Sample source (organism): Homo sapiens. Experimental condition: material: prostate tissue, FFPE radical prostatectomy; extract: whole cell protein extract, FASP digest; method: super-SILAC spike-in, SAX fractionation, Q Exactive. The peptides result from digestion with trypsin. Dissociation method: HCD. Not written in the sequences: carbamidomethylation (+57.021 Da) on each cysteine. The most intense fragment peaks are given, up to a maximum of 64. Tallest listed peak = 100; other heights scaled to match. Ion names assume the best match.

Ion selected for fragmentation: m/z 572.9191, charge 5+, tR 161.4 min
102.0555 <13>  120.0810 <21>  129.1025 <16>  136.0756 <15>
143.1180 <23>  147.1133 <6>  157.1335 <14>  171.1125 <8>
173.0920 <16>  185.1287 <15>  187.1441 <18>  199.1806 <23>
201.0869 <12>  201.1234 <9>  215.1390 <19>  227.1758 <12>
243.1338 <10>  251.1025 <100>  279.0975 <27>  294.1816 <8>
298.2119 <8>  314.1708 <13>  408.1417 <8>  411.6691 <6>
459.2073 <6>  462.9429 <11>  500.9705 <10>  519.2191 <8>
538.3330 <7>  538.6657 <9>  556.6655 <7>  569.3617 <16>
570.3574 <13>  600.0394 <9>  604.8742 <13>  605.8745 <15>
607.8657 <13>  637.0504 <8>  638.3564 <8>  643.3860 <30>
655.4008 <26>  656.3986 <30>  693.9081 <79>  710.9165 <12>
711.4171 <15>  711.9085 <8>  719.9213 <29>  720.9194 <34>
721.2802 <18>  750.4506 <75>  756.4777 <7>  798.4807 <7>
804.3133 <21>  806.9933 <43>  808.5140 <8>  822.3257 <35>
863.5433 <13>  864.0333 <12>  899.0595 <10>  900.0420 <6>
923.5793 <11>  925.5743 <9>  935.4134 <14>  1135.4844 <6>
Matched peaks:
y1 147.1133
y2 294.1816
y10^2 607.8657
y11^2 643.3860
y12^2 693.9081
y12^3 462.9429
y13^2 750.4506
y14^2 806.9933
y14^3 538.3330
y15^2 863.5433
y16^2 899.0595
b4 519.2191
b6 721.2802
b7 822.3257
b7^2 411.6691
b8 935.4134
b10 1135.4844
y1-H2O 129.1025
y14-NH3^2 798.4807
b7-H2O 804.3133
b8-H2O^2 459.2073
int(ALL) 298.2119
int(LEA) 314.1708
immonium E 102.0555
immonium F 120.0810
y14^3+i 538.6657
Top candidate: KTCESDTLEALLLTASERPKPLLFK [firm]
Calculated monoisotopic mass: 2859.5416 Da
Explained intensity: 44%
Source protein: UDP-glucose:glycoprotein glucosyltransferase 1 (UGGT1, Q9NYU2)
Precursor neutral mass: 2859.559 Da
Order taken from the database: K1-E4, S5-D6, S16-L23